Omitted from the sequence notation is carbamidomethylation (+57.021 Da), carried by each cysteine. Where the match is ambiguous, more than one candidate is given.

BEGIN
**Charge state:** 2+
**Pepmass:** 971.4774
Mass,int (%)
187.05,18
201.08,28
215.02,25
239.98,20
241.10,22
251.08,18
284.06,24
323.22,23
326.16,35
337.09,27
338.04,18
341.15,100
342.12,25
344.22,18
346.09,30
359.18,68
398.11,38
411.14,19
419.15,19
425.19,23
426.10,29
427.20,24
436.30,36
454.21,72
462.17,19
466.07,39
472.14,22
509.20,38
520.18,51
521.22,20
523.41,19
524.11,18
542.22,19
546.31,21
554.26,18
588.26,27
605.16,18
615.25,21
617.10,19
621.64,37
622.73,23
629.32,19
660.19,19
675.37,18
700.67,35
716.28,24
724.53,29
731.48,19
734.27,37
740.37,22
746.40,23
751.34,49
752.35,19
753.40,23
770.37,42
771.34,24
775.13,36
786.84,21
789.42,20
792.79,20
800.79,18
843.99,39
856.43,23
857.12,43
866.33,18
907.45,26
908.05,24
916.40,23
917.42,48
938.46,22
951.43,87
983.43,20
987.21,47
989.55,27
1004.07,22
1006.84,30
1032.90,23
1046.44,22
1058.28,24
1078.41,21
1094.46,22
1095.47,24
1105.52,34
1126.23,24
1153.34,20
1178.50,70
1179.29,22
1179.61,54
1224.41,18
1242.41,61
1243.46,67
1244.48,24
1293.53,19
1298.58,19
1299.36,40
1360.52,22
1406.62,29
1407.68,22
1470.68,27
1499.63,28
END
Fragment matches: 419.15 = y4, 520.18 = y5 +T, 770.37 = y7 +SY, 917.42 = y8 +M(+15.99), 1046.44 = y9 +E, 1242.41 = y11 +PV, 621.64 = y11^2, 1470.68 = y13 +ID, 359.18 = b4, 472.14 = b5 +I, 201.08 = y2-NH3, 753.40 = y7-NH3, 239.98 = b3-H2O, 341.15 = b4-H2O, 454.21 = b5-H2O, 521.22 = y5 isotope, 771.34 = y7 isotope
Proposed sequence: GTVTIIDPVEM(+15.99)SYTNSAK, probability 0.90
Mods: oxidation on M11
Chemical formula: C83H136N20O31S
Error: +0.1 ppm
Explained intensity: 23%
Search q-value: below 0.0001
Protein match: Cyanophycinase (Tery_1964, Q113V8)
Species: Trichodesmium erythraeum
Precursor neutral mass: 1940.940 Da
Residues whose order the peaks leave open: G1-T4, I6-D7, P8-V9, S12-Y13, N15-K18

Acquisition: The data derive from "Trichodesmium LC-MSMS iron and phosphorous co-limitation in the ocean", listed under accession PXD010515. Source organism: Trichodesmium erythraeum IMS101. The sample: strain: IMS101. Proteins were subjected to digestion with trypsin. Instrument | Orbitrap Fusion. Fragment m/z values are accurate only to about 0.5.